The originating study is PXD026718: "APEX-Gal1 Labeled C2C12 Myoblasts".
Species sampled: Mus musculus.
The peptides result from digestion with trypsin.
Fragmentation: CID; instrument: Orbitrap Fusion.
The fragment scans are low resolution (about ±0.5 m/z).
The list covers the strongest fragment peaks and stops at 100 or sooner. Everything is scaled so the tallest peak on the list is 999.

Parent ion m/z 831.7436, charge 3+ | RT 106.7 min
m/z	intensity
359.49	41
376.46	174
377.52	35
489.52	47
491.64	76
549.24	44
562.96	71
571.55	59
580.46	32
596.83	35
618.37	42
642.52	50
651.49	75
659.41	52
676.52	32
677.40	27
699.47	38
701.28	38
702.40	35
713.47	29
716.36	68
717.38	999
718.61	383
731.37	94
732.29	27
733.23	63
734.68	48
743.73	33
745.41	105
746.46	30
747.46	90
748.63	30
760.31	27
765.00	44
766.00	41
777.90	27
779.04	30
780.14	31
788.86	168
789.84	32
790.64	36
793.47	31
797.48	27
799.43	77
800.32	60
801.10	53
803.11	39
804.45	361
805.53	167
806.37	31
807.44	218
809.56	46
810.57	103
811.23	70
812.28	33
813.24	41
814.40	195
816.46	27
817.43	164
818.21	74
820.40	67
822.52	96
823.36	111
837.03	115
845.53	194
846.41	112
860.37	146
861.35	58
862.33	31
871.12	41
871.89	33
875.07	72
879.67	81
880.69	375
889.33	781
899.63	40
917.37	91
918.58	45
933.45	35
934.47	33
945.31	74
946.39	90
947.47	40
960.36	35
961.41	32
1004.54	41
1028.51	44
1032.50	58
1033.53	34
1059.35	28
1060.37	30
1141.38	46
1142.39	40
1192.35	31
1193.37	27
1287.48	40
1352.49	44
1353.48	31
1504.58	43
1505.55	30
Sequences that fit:
* NSWK[TMT6plex]DPALC[Carbamidomethyl]C[Carbamidomethyl]DLSPEDK[TMT6plex] [99%]
Modifications: a TMT 6/10/11-plex tag on K4, carbamidomethylation on C9, carbamidomethylation on C10 and a TMT 6/10/11-plex tag on K17 | Calculated monoisotopic mass: 2492.2081 Da | Error: +0.3 ppm | Cleavages seen: 10 of 16 | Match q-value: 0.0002 | Precursor neutral mass: 2492.209 Da | Residues the ladder does not order: N1-K4, P6-A7, P14-D16
Marked peaks:
376.46	y1
377.52	y1 iso1
596.83	y8(2+)
717.38	y4
731.37	b10(2+)
745.41	b4
746.46	b4 iso1
788.86	b11(2+)
804.45	y5
805.53	y5 iso1
817.43	y12(2+)
845.53	b12(2+)
860.37	b5
861.35	b5 iso1
875.07	y13(2+)
889.33	b13(2+)
917.37	y6
1028.51	b7
1032.50	y7
1033.53	y7 iso1
1352.49	y9
1353.48	y9 iso1